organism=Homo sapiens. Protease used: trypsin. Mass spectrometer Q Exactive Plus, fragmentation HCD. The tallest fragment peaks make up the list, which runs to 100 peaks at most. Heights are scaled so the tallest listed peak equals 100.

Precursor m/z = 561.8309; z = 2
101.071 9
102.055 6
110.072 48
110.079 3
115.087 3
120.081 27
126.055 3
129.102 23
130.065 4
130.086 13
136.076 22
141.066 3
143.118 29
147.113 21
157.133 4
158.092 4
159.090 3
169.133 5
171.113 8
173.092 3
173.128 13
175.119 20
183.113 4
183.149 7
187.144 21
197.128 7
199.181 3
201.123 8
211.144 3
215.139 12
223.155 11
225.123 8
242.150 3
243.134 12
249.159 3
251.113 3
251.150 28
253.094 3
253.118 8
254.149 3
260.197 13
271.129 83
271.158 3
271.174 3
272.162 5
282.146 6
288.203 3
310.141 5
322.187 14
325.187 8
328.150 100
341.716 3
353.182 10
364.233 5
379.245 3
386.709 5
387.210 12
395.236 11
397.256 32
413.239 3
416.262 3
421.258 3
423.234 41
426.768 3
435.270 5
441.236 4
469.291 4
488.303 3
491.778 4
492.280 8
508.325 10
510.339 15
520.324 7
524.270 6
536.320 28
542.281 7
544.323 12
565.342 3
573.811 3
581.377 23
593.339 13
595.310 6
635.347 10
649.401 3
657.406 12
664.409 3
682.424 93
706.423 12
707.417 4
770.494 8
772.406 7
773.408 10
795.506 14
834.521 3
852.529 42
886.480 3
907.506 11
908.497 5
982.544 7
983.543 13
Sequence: [Formyl]-ELGITALHIK
Conf.: strong, 85%
Molecular formula: C51H87N13O15 | Calculated monoisotopic mass: 1121.6445 Da | Mass error: +2.5 ppm | Intensity explained: 64% | Neutral mass: 1121.647 Da | Order not shown by the fragments: E1-L2
Ions assigned: immonium E (102.055), immonium H (110.072), y1-H2O (129.102), y1-NH3 (130.086), int(LG-CO) (143.118), y1 (147.113), int(LG) (171.113), int(TA) (173.092), int(IT-CO) (187.144), int(IT-H2O) (197.128), int(IT) (215.139), int(LH-CO) (223.155), a2 (243.134), int(LH) (251.150), b2-H2O (253.118), int(GIT-H2O) (254.149), y2 (260.197), b2 (271.129), int(GIT) (272.162), b3-H2O (310.141), int(ALH) (322.187), b3 (328.150), y6^2 (341.716), int(LHI) (364.233), y3-H2O (379.245), y3 (397.256), a4 (413.239), int(TALH) (423.234), y8^2 (426.768), int(ALHI) (435.270), b4 (441.236), y4 (510.339), b5-H2O (524.270), b5 (542.281), y5 (581.377), b6-H2O (595.310), y6-H2O (664.409), y6 (682.424), y7 (795.506), y8-H2O (834.521), y8 (852.529)